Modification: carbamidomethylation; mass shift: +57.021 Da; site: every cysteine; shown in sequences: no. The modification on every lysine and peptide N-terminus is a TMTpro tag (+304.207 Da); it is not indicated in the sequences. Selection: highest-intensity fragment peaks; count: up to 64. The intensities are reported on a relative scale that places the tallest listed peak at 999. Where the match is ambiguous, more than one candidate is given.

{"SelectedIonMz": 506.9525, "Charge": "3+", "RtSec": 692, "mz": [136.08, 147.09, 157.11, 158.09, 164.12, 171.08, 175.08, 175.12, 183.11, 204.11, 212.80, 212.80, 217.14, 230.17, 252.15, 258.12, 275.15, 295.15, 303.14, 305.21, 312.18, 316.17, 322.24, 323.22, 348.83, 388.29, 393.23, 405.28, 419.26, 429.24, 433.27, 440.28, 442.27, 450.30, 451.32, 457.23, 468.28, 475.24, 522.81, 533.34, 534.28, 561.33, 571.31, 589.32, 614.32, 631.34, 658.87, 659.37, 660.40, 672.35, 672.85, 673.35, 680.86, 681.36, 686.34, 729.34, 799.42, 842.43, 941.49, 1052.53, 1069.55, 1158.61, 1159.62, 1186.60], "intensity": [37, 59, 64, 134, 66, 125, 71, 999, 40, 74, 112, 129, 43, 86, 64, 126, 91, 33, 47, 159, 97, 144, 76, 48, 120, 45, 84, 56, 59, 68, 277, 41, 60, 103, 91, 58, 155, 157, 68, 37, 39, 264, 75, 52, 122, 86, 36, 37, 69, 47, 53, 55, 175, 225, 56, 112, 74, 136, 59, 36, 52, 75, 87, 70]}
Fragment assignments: 175.12 [y1+]; 312.18 [y2+]; 475.24 [y3+]; 631.34 [y4+]; 316.17 [y4++]; 433.27 [b1+]; 561.33 [b2+]; 660.40 [b3+]; 522.81 [b6++]; 157.11 [y1-H2O+]; 158.09 [y1-NH3+]; 295.15 [y2-NH3+]; 457.23 [y3-H2O+]; 614.32 [y4-NH3+]; 729.34 [y5-NH3+]; 842.43 [y6-NH3+]; 941.49 [y7-NH3+]; 1069.55 [y8-NH3+]; 405.28 [a1+]; 533.34 [a2+]; 136.08 [immonium Y]; 305.21 [tag ion]
Rank 1: QQVLDRYHR
Posterior probability: 99%
Modifications: only the fixed ones
Calculated monoisotopic mass: 1517.8387 Da
Mass error: -2.0 ppm
Share of listed intensity explained: 50%
Bonds covered: 7 of 8
Order not shown by the fragments: L4-D5

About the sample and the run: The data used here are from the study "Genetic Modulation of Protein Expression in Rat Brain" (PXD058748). The specimen is from Rattus norvegicus. The digestion used trypsin. Recorded with HCD fragmentation (instrument: Orbitrap Fusion).